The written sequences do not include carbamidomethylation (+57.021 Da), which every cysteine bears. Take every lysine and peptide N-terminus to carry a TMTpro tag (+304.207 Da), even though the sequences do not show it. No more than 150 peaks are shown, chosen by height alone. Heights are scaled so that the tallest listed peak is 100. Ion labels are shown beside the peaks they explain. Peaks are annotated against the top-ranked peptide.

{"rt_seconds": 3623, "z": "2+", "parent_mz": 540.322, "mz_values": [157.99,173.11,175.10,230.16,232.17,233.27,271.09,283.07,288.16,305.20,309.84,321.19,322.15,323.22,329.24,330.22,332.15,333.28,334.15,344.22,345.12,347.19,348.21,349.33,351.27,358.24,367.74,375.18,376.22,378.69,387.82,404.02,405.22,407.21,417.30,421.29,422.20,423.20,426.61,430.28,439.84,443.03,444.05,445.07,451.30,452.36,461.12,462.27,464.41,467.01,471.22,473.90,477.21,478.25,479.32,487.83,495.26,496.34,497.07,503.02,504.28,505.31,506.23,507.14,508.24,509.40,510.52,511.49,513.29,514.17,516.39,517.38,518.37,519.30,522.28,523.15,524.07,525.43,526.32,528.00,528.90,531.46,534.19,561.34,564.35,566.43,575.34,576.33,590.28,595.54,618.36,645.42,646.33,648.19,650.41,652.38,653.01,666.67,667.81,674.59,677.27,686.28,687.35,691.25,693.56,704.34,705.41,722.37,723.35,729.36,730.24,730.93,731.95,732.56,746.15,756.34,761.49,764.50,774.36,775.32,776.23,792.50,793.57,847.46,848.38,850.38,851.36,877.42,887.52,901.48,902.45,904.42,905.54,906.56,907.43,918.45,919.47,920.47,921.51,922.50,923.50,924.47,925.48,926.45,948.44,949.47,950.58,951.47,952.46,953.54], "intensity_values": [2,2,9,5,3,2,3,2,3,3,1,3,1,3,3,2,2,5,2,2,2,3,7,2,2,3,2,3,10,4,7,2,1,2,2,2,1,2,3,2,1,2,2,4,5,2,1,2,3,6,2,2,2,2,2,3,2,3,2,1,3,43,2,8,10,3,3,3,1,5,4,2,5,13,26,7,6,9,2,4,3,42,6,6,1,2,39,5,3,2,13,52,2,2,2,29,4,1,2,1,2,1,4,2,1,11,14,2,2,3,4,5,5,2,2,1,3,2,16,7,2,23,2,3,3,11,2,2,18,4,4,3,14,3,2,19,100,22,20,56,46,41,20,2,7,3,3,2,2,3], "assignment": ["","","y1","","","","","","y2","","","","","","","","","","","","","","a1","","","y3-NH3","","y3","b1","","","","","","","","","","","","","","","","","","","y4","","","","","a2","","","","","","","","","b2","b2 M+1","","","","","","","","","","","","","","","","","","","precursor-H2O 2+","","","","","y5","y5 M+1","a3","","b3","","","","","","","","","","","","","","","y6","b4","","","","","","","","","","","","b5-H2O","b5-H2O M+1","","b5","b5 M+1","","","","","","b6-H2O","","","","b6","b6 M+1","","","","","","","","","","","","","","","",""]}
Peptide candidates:
1. AEISSIR (0.80)
2. AELSSIR (0.20)
The sequence fits with Ile and with Leu.
Measured neutral mass: 1078.629 Da

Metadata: Source species: Homo sapiens. Sample details: strain: HEK293; material: streptavidin pulldown of cell lysate; extract: biotinylated proteins (BASU proximity labelling, streptavidin enrichment); mixed conditions: ZIKV sfRNA-BoxB or control RNA motif, Zika virus or mock infection. The digestion used trypsin. Precursors were fragmented using CID; instrument: Q Exactive HF. Low-resolution MS/MS; allow 0.5 m/z on fragment masses.